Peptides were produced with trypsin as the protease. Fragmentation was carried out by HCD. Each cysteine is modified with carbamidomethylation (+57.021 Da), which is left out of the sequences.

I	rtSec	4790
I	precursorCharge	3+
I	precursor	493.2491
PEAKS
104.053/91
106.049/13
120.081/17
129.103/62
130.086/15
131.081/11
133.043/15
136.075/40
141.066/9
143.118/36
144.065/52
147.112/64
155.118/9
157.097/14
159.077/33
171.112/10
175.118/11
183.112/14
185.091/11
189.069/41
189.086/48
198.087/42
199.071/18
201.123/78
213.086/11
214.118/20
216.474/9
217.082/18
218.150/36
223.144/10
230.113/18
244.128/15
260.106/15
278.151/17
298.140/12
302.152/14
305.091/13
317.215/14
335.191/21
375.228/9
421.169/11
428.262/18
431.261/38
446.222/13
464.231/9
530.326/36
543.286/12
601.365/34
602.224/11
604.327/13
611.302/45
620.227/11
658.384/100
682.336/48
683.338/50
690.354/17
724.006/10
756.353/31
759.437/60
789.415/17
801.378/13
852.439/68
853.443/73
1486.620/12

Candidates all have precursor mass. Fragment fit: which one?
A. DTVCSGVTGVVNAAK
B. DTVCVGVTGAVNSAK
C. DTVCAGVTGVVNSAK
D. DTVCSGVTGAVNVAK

Candidate D. The number of matched b and y ions is 7 for A, 3 for B, 3 for C and 10 for D.

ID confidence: almost certain, 99%
Identified fragments: 147.112: y1; 218.150: y2; 317.215: y3; 431.261: y4; 530.326: y5; 601.365: y6; 658.384: y7; 759.437: y8; 217.082: b2; 620.227: b6; 129.103: y1-H2O; 130.086: y1-NH3; 201.123: y2-NH3; 199.071: b2-H2O; 298.140: b3-H2O; 602.224: b6-H2O; 189.086: a2; 230.113: int. TGA; 244.128: int. SGV; 305.091: int. CSG; 133.043: immonium C(cam)